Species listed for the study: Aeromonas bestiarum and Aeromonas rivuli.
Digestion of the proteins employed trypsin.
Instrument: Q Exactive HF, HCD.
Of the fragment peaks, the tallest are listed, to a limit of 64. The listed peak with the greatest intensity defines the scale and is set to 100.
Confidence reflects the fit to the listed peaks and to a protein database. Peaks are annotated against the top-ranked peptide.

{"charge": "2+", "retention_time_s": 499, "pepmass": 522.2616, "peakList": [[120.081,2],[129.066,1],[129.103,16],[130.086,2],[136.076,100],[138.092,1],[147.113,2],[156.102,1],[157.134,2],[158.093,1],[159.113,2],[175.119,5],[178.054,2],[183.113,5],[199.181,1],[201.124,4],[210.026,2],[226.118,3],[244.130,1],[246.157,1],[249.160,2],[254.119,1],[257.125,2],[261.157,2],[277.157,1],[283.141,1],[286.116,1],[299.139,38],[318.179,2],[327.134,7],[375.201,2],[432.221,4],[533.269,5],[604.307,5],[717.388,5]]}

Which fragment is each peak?
y1 (147.113), y2 (261.157), y3 (318.179), y4 (375.201), y5 (432.221), y6 (533.269), y7 (604.307), y8 (717.388), b2 (327.134), y1-H2O (129.103), y1-NH3 (130.086), y2-NH3 (244.130), a2 (299.139), int. YL-CO (249.160), int. YL (277.157), int. GGGN (286.116), Imm-Y (136.076)

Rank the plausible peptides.
YYLATGGGNK
How sure: confident, 99%

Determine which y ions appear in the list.
y1, y2, y3, y4, y5, y6, y7 and y8.

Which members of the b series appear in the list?
b2.